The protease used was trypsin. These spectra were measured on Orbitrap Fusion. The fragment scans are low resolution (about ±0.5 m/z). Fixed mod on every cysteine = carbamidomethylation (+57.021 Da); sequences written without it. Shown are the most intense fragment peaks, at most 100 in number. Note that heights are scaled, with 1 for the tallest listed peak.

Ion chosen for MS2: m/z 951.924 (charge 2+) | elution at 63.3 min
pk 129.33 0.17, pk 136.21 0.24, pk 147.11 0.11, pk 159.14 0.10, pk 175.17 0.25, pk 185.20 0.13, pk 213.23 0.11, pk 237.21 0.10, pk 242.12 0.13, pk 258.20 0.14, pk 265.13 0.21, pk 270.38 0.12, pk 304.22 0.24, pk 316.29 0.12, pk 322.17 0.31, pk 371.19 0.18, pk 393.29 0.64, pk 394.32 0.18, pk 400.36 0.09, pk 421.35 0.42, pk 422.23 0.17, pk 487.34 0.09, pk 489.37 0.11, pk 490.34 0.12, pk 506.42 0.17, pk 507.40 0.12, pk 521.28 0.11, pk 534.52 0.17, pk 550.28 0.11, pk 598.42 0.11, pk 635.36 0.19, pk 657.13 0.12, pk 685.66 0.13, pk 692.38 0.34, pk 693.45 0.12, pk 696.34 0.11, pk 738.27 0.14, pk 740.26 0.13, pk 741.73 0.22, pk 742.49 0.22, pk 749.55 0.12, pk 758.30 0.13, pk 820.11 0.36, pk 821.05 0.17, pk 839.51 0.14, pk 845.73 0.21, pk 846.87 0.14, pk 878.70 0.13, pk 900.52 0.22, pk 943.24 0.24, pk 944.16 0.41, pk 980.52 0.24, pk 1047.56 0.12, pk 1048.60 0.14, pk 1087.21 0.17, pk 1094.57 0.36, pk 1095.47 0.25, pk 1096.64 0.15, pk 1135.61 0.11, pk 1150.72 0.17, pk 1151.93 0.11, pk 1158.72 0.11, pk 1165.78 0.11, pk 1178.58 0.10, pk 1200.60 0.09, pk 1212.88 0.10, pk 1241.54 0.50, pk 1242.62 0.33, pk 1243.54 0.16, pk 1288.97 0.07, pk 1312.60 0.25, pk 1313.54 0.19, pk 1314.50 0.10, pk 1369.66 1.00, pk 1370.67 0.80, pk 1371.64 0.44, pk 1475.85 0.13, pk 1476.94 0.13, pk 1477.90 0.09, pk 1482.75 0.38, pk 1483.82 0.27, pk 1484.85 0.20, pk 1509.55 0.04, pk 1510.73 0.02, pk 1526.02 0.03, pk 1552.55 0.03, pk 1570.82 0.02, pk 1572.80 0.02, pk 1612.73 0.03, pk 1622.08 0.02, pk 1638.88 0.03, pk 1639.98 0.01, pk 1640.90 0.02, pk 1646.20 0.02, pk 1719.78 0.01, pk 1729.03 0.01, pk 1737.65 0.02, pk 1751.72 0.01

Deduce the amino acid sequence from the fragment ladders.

The 2+ precursor at m/z 951.924 corresponds to a neutral mass of 1901.833 Da.

y ions: C-terminus first, starting mass water plus a proton (19.018):
y1 175.17: +156.15 = R
y3 521.28: +346.11 = perhaps C(+57.02) + W (order unknown)
y? 635.36: +114.08 = maybe N, or G + G
y? 692.38: +57.02 = G
y? 980.52: +288.14 = perhaps C(+57.02) + K/Q (order unknown)
y? 1094.57: +114.05 = N
y? 1241.54: +146.97 = F
y? 1312.60: +71.06 = A
y? 1369.66: +57.06 = G
y? 1482.75: +113.09 = L/I
y? 1638.88: +156.13 = perhaps R, or G + V (order unknown)
Remainder from the last y ion to MH+: 263.96 = perhaps T + Y (order unknown)

b series read N-terminus first; origin at a proton (1.007):
b2 265.13: +264.12 = perhaps T + Y (order unknown)
b3 322.17: +57.04 = G
b4 421.35: +99.18 = V

That gives [gap 264.12]GVLGAFN[gap 288.14]G[gap 114.08][gap 346.11]R; these steps do not settle the rest. Any L could be I.

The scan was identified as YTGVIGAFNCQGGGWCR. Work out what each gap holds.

YT accounts for the 264.12 gap (calc. 264.111).
C(+57.02)Q accounts for the 288.14 gap (calc. 288.089).
GG accounts for the 114.08 gap (calc. 114.043).
WC(+57.02) accounts for the 346.11 gap (calc. 346.110).
Its calculated mass is 1901.830 Da, and the precursor gives 1901.833.

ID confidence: firm
Ion assignments: 1369.66 y12 | 1370.67 y12 iso1 | 393.29 a4 | 1241.54 y10 | 421.35 b4 | 1482.75 y13 | 820.11 y15²⁺ | 1094.57 y9 | 692.38 y6 | 1242.62 y10 iso1 | 322.17 b3 | 1483.82 y13 iso1 | 1095.47 y9 iso1 | 1312.60 y11 | 175.17 y1 | 943.24 precursor-H2O²⁺ | 304.22 b3-H2O | 980.52 y8 | 265.13 b2 | 1313.54 y11 iso1 | 635.36 y5 | 506.42 a5 | 657.13 y11²⁺ | 693.45 y6 iso1 | 521.28 y3 | 237.21 a2 | 159.14 immonium W | 1638.88 y15 | 1639.98 y15 iso1